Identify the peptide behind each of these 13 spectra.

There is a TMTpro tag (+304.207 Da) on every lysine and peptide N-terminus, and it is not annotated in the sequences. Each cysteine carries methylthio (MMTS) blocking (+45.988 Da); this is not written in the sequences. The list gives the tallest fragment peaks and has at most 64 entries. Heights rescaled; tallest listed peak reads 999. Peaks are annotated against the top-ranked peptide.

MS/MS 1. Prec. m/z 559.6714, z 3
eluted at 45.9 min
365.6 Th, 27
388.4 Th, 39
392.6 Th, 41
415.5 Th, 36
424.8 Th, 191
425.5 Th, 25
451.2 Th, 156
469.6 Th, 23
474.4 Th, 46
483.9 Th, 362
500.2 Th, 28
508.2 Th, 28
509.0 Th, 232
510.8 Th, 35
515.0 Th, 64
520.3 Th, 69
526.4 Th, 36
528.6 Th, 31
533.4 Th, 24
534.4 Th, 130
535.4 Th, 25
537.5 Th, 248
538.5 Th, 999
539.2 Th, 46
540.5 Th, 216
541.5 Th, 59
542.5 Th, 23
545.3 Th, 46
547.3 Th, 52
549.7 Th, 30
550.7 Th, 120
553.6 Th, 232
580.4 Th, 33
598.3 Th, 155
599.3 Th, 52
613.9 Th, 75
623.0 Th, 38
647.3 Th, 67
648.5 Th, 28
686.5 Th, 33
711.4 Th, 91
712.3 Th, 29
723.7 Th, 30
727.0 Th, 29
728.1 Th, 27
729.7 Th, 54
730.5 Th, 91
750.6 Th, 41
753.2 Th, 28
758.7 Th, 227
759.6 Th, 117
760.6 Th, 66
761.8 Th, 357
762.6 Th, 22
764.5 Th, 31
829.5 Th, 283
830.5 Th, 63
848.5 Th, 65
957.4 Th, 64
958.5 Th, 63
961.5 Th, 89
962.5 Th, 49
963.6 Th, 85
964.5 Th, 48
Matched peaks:
y_4^2	424.8
y_1	451.2
b_6^2	483.9
b_2	520.3
b_7^2	540.5
y_2	598.3
y_3	711.4
y_3+i	712.3
b_4	730.5
b_5	829.5
b_5+i	830.5
y_4	848.5
Ranked matches:
1) SQPLVHLM(+15.99)K (99%)

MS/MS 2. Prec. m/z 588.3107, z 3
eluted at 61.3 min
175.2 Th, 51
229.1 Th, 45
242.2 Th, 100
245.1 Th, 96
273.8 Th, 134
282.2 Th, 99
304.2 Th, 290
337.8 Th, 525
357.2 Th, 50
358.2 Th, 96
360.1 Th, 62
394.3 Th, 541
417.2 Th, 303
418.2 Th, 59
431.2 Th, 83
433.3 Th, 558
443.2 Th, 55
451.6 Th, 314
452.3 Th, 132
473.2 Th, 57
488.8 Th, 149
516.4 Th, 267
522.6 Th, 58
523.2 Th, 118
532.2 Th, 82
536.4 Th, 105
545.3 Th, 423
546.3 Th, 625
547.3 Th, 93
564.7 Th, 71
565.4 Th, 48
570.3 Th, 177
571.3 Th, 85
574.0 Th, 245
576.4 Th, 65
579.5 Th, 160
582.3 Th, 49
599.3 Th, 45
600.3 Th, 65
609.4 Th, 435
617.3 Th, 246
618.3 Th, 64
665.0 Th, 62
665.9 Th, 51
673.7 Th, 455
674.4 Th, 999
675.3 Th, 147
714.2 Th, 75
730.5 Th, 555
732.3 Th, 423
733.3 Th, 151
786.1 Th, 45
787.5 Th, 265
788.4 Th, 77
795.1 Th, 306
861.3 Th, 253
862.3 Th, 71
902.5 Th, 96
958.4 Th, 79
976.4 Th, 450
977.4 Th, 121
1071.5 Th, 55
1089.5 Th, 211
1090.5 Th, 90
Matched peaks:
y_1	175.2
y_4^2 or b_2^2	273.8
y_2	304.2
b_3^2	337.8
b_4^2	394.3
y_3	417.2
y_3+i	418.2
y_7^2	431.2
b_1	433.3
y_8^2	488.8
b_6^2	516.4
y_9-H2O^2	536.4
y_9^2	545.3
y_4 or b_2	546.3
b_7^2	574.0
precursor-H2O^3	582.3
y_5-H2O	599.3
y_10^2 or b_8^2	609.4
y_5	617.3
y_5+i	618.3
b_9-H2O^2	665.0
b_9^2	673.7
b_3	674.4
b_3+i	675.3
b_10^2	730.5
y_6	732.3
y_6+i	733.3
b_4	787.5
b_4+i	788.4
b_11^2	795.1
y_7	861.3
y_7+i	862.3
b_5	902.5
y_8-H2O	958.4
y_8	976.4
y_8+i	977.4
y_9-H2O	1071.5
y_9	1089.5
y_9+i	1090.5
Ranked matches:
1) QLQLDEDAELER (99%)

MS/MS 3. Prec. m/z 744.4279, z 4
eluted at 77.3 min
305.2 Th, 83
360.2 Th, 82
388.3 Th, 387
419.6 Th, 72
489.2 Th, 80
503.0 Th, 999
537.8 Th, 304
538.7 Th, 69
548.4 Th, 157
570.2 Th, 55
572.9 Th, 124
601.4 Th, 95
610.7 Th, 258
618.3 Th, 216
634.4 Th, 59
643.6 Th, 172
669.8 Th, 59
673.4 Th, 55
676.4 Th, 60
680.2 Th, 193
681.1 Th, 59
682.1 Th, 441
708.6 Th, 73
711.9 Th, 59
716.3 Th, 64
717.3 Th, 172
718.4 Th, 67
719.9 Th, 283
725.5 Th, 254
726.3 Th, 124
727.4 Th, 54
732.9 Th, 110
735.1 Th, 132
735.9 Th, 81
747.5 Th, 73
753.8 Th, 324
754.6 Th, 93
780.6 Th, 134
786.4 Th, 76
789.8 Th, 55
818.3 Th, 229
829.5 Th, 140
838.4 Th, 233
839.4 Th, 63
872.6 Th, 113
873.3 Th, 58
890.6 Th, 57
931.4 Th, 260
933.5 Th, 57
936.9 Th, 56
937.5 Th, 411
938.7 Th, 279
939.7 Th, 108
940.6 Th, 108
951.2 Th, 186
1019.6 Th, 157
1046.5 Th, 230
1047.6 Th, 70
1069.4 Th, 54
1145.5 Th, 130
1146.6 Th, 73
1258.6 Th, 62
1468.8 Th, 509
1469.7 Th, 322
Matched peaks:
y_3	360.2
b_5^2	419.6
y_4	489.2
b_7^2	537.8
b_11^3	610.7
y_5	618.3
y_14^3	634.4
y_15^3	680.2
b_13^3	682.1
y_6	717.3
y_6+i	718.4
b_14^3	719.9
b_4	725.5
b_4+i	726.3
y_13^2	735.1
b_8^2 or b_15^3	753.8
y_7	818.3
b_17^3	829.5
b_5	838.4
b_5+i	839.4
b_18^3	872.6
y_8	931.4
b_6	937.5
y_14^2	951.2
y_15^2	1019.6
y_9	1046.5
y_9+i	1047.6
y_10	1145.5
y_10+i	1146.6
y_11	1258.6
y_13	1468.8
y_13+i	1469.7
Ranked matches:
1) SFGELVHKPLLVDLTVEEGQR (99%)

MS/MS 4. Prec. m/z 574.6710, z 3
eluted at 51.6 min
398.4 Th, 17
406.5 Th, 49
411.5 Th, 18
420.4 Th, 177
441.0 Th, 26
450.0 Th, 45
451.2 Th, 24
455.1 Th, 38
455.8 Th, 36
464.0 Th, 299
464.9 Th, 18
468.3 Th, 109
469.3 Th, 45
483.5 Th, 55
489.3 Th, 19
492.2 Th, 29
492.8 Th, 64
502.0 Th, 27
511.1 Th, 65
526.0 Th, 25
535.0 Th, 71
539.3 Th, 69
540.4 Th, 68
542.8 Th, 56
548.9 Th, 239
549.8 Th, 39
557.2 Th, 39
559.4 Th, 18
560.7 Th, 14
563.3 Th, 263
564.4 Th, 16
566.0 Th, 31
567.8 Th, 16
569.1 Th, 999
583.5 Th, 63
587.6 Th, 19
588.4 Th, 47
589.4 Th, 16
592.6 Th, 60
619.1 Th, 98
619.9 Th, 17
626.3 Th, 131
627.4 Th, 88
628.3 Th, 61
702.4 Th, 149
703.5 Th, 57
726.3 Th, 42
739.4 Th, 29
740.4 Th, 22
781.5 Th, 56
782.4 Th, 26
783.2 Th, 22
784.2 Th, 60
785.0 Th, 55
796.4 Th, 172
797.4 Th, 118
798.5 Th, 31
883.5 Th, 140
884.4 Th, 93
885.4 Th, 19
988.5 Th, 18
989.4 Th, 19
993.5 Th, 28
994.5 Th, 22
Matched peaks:
b_5^2	420.4
b_6^2	464.0
y_4	468.3
y_4+i	469.3
y_5	539.3
b_8^2	548.9
precursor-H2O^3	569.1
b_3	588.4
b_3+i	589.4
b_10-H2O^2	619.1
y_6	626.3
b_4	702.4
b_4+i	703.5
y_7	739.4
y_8	796.4
y_9	883.5
y_9+i	884.4
Ranked matches:
1) ALVNHSGLSAPVPR (99%)

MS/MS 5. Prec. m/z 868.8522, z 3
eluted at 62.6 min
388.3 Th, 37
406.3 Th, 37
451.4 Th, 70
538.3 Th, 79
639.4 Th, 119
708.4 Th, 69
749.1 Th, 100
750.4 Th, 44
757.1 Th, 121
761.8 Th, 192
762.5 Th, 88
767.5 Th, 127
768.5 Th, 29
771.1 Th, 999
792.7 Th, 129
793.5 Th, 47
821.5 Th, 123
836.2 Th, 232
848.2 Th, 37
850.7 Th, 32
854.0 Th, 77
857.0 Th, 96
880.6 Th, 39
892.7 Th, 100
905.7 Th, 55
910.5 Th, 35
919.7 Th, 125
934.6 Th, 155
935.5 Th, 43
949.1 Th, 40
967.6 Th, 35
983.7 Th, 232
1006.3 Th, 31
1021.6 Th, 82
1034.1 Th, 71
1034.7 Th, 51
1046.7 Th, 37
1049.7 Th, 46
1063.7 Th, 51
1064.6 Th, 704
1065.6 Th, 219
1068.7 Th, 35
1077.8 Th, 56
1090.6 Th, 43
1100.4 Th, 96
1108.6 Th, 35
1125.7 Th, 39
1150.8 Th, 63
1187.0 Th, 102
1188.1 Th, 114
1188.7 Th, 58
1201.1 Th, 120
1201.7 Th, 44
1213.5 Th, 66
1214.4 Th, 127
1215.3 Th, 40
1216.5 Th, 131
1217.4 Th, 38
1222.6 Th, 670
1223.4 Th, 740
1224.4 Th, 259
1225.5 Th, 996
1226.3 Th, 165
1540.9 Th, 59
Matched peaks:
b_1	406.3
y_1	451.4
y_2	538.3
y_3	639.4
b_4	708.4
y_8^2	749.1
y_4-NH3	750.4
b_9-NH3^2 or b_9-H2O^2	762.5
y_4	767.5
y_4+i	768.5
b_9^2	771.1
y_9^2	792.7
b_5	821.5
y_10^2	836.2
b_11-H2O^2	854.0
y_5	880.6
y_11^2	892.7
b_12^2	919.7
b_6	934.6
b_6+i	935.5
y_12^2	949.1
y_6	967.6
b_13^2	983.7
y_13^2	1006.3
b_7	1021.6
b_14^2	1034.1
y_7-H2O	1046.7
y_14^2	1049.7
y_7	1064.6
y_7+i	1065.6
b_15-H2O^2	1068.7
b_15^2	1077.8
b_8-H2O	1090.6
y_15^2	1100.4
b_8	1108.6
b_9	1540.9
Ranked matches:
1) TTSNLLSSKPSLQTSK (99%)

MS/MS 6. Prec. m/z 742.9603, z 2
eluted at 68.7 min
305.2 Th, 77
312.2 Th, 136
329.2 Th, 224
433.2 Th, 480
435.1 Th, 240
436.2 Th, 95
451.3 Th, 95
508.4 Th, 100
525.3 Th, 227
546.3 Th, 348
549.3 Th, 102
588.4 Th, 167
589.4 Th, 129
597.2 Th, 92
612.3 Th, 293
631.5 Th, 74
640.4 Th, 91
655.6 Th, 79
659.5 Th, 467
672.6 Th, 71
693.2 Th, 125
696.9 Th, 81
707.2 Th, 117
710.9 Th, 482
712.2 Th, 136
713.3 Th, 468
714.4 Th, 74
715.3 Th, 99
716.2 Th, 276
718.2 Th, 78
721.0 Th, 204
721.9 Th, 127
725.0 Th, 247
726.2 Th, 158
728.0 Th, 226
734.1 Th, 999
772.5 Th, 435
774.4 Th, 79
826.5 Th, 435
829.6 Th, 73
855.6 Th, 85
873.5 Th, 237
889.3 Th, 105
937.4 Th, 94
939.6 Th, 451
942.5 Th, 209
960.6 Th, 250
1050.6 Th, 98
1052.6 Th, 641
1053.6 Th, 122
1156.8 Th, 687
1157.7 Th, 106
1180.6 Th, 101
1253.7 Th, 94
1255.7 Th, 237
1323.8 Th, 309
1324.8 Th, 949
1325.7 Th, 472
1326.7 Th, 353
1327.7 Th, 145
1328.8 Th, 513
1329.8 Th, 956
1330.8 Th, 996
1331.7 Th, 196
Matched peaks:
y_3-NH3	312.2
y_3	329.2
b_1	433.2
y_5	525.3
b_2	546.3
y_6	612.3
a_3	631.5
b_3	659.5
y_7	713.3
y_7+i	714.4
precursor-H2O^2	734.1
b_4	772.5
y_8	826.5
b_5-H2O	855.6
b_5	873.5
y_9	939.6
b_6-H2O	942.5
b_6	960.6
y_10	1052.6
y_10+i	1053.6
b_8	1156.8
b_8+i	1157.7
b_9	1253.7
Ranked matches:
1) QLLLTSPVPGR (99%)

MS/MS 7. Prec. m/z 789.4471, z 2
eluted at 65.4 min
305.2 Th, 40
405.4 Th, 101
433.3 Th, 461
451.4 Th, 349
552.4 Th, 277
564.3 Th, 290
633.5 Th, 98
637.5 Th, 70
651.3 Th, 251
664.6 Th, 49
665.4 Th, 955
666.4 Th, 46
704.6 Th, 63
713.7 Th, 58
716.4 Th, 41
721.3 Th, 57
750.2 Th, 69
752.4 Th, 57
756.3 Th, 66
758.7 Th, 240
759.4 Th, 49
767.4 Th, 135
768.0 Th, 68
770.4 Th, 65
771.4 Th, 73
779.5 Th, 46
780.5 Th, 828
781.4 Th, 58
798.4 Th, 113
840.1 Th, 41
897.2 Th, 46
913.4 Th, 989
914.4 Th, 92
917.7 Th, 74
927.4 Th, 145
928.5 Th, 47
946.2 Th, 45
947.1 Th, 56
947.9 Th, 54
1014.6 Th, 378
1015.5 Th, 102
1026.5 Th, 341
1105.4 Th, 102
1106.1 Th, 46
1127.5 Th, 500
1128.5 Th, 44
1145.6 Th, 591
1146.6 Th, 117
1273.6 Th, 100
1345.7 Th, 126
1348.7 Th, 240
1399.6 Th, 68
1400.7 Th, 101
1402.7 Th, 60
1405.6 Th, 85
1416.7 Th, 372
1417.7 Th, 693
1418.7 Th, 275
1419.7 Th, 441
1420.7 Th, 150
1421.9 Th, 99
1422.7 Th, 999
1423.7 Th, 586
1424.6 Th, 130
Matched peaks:
a_1	405.4
b_1	433.3
y_1	451.4
y_2	552.4
b_2	564.3
b_3	651.3
y_3	665.4
y_3+i	666.4
a_4	770.4
b_4	798.4
b_5	913.4
b_5+i	914.4
y_5	927.4
y_5+i	928.5
y_6	1014.6
y_6+i	1015.5
b_6	1026.5
b_7	1127.5
y_7	1145.6
y_7+i	1146.6
Ranked matches:
1) QMSFDLTK (99%)

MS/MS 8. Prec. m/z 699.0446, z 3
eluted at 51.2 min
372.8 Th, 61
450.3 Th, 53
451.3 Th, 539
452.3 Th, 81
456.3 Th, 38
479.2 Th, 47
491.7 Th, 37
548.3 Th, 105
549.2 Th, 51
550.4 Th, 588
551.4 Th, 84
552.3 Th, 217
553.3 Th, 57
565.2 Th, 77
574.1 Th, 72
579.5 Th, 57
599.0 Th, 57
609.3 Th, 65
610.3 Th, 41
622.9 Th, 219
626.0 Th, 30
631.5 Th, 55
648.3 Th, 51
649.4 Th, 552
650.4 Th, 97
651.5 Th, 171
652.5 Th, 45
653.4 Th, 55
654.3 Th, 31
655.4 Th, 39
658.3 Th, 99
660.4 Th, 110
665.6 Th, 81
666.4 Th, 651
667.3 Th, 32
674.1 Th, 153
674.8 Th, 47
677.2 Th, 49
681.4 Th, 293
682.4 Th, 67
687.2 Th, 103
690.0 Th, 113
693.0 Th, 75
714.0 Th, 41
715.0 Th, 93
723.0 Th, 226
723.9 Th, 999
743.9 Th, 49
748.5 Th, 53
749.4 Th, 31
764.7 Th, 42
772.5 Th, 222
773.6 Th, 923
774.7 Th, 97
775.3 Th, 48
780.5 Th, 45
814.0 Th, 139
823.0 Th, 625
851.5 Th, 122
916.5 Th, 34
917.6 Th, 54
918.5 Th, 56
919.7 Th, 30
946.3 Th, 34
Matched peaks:
y_1	451.3
y_1+i	452.3
b_2	548.3
b_2+i	549.2
y_2	550.4
y_2+i	551.4
y_3	649.4
y_3+i	650.4
b_10-H2O^2 or y_10-H2O^2	715.0
y_10^2 or b_10^2	723.9
y_4	748.5
y_4+i	749.4
b_11^2	773.6
b_12-H2O^2	814.0
b_12^2	823.0
Ranked matches:
1) DQTPDENDQVVVK (99%)

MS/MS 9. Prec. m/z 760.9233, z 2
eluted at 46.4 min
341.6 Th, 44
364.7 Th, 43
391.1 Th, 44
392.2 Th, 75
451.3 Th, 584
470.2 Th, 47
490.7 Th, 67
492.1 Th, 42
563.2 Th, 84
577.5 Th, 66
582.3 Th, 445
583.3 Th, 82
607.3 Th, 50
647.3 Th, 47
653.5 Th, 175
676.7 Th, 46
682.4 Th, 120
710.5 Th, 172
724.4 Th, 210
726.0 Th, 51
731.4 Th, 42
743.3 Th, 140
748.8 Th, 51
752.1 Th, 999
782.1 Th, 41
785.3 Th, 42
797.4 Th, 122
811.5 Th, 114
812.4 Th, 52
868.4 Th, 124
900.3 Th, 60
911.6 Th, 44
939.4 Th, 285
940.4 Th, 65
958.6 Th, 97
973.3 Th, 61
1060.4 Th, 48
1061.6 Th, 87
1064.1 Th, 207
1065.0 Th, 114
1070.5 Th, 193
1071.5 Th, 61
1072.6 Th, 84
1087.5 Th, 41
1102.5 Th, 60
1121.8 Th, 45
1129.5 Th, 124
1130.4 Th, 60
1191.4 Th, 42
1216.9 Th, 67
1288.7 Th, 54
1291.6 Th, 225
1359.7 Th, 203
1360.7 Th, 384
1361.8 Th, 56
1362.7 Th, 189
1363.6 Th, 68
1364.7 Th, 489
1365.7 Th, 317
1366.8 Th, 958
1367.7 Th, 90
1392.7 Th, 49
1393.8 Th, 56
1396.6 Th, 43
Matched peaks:
b_1	392.2
y_1	451.3
b_3	563.2
y_2	582.3
y_2+i	583.3
y_3	653.5
a_4	682.4
b_4	710.5
y_4	724.4
precursor-H2O^2	752.1
b_5	797.4
y_5	811.5
y_5+i	812.4
b_6	868.4
b_7	939.4
y_6	958.6
b_8	1070.5
b_8+i	1071.5
y_7	1072.6
y_8	1129.5
y_8+i	1130.4
Ranked matches:
1) SGNFSAAMK (99%)

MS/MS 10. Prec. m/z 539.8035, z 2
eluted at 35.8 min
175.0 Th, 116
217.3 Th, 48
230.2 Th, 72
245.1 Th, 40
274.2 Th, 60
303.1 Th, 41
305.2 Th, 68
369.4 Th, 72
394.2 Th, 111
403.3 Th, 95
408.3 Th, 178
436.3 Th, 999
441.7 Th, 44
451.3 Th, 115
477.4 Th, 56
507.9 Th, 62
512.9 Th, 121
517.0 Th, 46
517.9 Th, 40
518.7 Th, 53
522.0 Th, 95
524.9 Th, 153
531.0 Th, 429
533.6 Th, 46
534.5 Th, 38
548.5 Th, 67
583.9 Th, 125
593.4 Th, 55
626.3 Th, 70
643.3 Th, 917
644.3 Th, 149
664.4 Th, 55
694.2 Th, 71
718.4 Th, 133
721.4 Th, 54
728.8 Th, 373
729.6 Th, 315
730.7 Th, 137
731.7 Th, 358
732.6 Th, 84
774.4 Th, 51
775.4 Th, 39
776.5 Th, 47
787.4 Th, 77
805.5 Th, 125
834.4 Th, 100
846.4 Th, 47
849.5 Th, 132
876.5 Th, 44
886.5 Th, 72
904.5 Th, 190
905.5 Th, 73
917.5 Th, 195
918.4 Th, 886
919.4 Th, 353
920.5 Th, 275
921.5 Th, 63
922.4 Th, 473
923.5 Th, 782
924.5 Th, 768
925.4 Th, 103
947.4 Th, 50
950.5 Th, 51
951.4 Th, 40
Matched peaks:
y_1	175.0
y_2	274.2
a_1	408.3
b_1	436.3
precursor-H2O^2	531.0
y_6-NH3	626.3
y_6	643.3
y_6+i	644.3
b_4	718.4
b_5-H2O	787.4
b_5	805.5
a_6	876.5
b_6-H2O	886.5
b_6	904.5
b_6+i	905.5
Ranked matches:
1) MPGQSVR (98%)

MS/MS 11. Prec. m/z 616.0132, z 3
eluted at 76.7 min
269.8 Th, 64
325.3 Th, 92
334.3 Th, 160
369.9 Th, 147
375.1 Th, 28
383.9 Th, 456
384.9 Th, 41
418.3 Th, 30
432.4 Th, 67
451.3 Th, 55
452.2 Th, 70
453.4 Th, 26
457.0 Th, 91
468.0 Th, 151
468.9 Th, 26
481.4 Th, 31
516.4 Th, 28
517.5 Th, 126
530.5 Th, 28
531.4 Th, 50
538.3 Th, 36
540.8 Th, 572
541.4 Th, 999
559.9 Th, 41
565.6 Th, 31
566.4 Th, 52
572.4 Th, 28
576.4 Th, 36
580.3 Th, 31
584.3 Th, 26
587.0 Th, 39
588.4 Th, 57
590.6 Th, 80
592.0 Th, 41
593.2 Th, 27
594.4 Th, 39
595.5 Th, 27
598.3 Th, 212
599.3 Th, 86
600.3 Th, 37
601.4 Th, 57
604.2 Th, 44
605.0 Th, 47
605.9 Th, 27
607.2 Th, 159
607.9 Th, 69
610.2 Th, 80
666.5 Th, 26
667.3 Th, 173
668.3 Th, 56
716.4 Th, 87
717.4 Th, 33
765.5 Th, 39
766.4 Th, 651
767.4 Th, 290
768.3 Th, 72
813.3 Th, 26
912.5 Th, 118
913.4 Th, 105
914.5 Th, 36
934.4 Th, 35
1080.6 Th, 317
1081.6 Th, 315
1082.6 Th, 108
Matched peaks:
b_3^2	334.3
b_4^2	383.9
b_1	452.2
b_1+i	453.4
y_8^2	457.0
b_6^2	468.0
b_7^2	516.4
y_10^2	540.8
y_11^2	590.6
precursor-H2O^3	610.2
b_3	667.3
b_3+i	668.3
y_6	716.4
y_6+i	717.4
b_4	766.4
b_4+i	767.4
y_8	912.5
b_6	934.4
y_10	1080.6
Ranked matches:
1) M(+15.99)SQVPAPVPLMSLR (90%)

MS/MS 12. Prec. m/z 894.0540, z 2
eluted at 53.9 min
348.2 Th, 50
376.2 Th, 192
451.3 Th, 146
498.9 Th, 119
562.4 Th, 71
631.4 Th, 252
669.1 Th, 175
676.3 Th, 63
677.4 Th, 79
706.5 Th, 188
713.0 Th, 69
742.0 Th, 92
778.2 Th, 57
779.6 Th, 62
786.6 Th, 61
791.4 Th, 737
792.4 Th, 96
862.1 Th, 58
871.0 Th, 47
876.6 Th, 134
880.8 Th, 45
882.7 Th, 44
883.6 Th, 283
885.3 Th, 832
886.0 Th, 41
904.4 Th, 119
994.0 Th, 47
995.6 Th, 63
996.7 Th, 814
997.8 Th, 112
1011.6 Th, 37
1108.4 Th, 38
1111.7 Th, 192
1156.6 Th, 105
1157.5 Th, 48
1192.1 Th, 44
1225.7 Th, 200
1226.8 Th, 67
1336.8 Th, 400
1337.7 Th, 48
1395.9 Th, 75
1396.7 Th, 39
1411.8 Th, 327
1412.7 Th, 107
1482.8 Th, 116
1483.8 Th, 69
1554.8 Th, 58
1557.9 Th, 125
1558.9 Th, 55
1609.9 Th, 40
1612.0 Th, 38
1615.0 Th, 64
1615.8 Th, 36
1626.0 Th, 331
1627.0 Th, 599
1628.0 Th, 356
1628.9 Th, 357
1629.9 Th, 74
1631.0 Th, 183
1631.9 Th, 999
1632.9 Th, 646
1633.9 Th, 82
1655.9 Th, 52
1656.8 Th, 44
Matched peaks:
a_1	348.2
b_1	376.2
y_1	451.3
b_2	562.4
b_6^2	669.1
b_3	676.3
y_6^2	706.5
b_4	791.4
b_4+i	792.4
y_2	883.6
precursor-H2O^2	885.3
b_5	904.4
y_3	996.7
y_3+i	997.8
y_4	1111.7
y_5	1225.7
y_5+i	1226.8
b_6	1336.8
b_6+i	1337.7
y_6	1411.8
y_6+i	1412.7
Ranked matches:
1) AWNDIKK (99%)

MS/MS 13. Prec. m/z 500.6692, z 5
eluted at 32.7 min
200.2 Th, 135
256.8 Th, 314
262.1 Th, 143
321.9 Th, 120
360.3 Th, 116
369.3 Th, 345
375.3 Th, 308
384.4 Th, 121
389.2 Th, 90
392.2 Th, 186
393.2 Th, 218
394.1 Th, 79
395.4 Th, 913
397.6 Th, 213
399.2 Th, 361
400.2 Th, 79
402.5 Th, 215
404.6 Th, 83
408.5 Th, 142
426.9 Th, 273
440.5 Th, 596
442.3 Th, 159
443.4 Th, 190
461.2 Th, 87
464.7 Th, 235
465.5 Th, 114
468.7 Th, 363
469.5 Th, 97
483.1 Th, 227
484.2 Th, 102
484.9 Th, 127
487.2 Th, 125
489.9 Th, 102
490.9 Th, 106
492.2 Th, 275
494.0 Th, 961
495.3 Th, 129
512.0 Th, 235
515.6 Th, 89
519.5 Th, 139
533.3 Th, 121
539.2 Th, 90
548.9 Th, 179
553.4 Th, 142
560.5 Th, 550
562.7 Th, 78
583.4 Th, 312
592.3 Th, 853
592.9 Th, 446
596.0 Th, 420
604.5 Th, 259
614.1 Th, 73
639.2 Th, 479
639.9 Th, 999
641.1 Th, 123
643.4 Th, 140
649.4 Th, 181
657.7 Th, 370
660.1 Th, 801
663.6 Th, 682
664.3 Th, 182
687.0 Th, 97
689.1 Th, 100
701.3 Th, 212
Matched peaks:
y_4^2	256.8
y_2	262.1
y_3	399.2
b_1	442.3
b_5^2	443.4
y_12^2	639.2
b_16^3	663.6
y_13^2 or b_10^2	689.1
Ranked matches:
1) HLSQDHTVPGRPAASELHSR (99%)

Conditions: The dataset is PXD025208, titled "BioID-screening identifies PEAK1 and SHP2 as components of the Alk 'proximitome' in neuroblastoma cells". Organism: Homo sapiens. The study used BioID proximity labelling to identify proteins near the receptor tyrosine kinase ALK in neuroblastoma cells. Cells expressing inducible ALK-BirA* fusions were stimulated with ALKAL ligands with or without the ALK inhibitor lorlatinib. Biotinylated proteins were pulled down and quantified by TMT multiplexing. Experimental condition: strain: neuroblastoma cell line expressing inducible ALK-BirA*; material: cells; extract: streptavidin pull-down of biotinylated proteins. The digestion used trypsin. Fragmentation was carried out by CID, with Orbitrap Fusion Lumos as the instrument. Fragment masses are of low resolution, good to about 0.5 m/z.